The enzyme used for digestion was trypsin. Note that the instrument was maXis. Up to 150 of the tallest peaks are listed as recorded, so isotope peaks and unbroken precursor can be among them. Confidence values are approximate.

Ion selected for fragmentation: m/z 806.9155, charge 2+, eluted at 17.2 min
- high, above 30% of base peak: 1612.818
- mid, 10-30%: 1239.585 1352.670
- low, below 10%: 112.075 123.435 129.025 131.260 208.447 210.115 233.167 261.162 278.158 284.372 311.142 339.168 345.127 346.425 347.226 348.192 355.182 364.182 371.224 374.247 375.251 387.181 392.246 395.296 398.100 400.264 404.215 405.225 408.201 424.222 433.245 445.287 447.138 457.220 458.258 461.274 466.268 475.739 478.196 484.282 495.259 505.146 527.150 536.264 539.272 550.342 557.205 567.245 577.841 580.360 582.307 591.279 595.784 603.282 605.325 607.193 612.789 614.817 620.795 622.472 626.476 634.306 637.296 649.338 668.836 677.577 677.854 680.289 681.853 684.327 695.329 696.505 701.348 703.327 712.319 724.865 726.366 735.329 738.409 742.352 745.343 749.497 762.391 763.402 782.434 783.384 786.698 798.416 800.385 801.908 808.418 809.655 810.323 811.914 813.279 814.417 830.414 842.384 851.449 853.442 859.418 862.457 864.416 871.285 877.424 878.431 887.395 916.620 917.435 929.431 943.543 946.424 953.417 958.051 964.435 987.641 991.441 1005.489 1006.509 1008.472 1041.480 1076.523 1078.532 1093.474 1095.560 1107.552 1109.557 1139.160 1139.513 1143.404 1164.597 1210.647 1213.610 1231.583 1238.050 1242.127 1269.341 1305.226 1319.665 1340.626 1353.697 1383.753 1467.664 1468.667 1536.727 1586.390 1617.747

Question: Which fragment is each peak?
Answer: a2 = 233.167; b2 = 261.162; IYA internal = 348.192; b3 = 374.247; b3 iso1 = 375.251; y3-NH3 = 387.181; y3 = 404.215; LIYA internal = 461.274; YAQD internal = 478.196; y5 = 634.306; b12-H2O(2+) = 724.865; y6 = 762.391; prec-NH3(2+) = 798.416; y7-H2O = 859.418; y7 = 877.424; y7 iso1 = 878.431; y8 = 1005.489; y9 = 1076.523; y10 = 1239.585; b11-H2O = 1319.665; y11 = 1352.670; prec = 1612.818

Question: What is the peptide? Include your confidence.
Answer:
1. FLIYAQDKETQEK	0.99